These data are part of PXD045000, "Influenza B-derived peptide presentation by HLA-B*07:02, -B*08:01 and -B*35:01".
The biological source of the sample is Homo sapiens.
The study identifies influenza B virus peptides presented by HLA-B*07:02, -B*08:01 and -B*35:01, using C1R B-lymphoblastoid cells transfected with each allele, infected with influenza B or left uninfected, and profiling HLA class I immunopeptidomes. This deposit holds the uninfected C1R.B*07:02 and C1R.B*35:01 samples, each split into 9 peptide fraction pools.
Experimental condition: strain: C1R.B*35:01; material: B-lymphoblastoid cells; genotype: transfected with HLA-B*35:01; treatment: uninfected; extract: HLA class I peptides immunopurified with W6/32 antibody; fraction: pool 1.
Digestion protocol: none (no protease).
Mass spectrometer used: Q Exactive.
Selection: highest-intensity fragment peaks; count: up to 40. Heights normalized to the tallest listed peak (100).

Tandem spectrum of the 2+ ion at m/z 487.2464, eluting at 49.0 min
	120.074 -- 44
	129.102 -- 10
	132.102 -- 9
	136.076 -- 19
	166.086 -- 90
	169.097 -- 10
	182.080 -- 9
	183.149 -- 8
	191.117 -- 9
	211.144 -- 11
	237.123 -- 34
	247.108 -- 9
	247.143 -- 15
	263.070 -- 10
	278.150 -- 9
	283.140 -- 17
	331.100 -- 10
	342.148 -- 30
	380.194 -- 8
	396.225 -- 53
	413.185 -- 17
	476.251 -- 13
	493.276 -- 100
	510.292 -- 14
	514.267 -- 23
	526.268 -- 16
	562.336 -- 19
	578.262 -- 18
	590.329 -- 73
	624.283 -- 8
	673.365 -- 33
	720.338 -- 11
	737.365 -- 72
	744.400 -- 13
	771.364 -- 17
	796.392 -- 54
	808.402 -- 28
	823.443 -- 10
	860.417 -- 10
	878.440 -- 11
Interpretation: IPANPPM[+15.9949]AF, high
Molecular formula: C45H68N10O12S
Calculated monoisotopic mass: 972.4739 Da
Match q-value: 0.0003
Marked peaks:
  493.276 b(5)
  166.086 y(1)
  590.329 b(6)
  737.365 b(7)
  396.225 b(4)
  237.123 y(2)
  673.365 b(7)-CH4SO
  342.148 internal-PPM[+15.9949]
  808.402 b(8)
  514.267 y(5)-CH4SO
  562.336 a(6)
  578.262 y(5)
  283.140 internal-PAN
  413.185 internal-PPM[+15.9949]A
  476.251 b(5)-NH3
  744.400 b(8)-CH4SO
  720.338 b(7)-NH3
  211.144 b(2)
  169.097 internal-PA
  624.283 internal-PANPPM[+15.9949]
  380.194 internal-PANP
  183.149 a(2)